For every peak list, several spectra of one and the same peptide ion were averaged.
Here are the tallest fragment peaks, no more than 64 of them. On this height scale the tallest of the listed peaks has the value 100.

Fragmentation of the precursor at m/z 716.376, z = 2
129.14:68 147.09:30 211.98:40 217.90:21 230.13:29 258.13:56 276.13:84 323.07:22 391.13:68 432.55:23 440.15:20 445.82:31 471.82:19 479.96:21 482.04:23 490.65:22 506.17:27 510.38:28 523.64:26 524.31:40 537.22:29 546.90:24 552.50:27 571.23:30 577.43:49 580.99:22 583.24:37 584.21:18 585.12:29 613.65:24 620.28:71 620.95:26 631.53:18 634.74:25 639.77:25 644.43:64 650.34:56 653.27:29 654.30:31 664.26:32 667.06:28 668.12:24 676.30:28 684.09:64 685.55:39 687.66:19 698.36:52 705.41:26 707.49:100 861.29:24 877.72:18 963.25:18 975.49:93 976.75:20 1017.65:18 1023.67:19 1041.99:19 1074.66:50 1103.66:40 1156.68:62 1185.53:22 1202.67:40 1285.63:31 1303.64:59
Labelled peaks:
147.09 y1
276.13 y2
391.13 y3
577.43 y5
676.30 y6
861.29 y8
975.49 y9
1074.66 y10
1202.67 y11
1303.64 y12
230.13 b2
571.23 b5
685.55 b6
471.82 b9²⁺
1156.68 b11
1285.63 b12
129.14 y1-H2O
1185.53 y11-NH3
440.15 b4-NH3
1023.67 b10-H2O
707.49 precursor-H2O²⁺
Proposed peptide: KTQVNNAVSVDEK
How sure: high, 99%
Modifications: none
Chemical formula: C59H102N18O23
Calculated mass: 1430.7365 Da
Intensity explained: 42%
Bonds covered: 12 of 12
Protein match: PTS system mannose-specific EIIAB component (manX, P69797)
Position in protein: 274-286
Protein's organism: Escherichia coli
Order not fixed by the main ion series: none

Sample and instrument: Taxonomy: Escherichia coli. Method used for fragmentation: HCD. Low-resolution MS/MS; allow 0.5 m/z on fragment masses.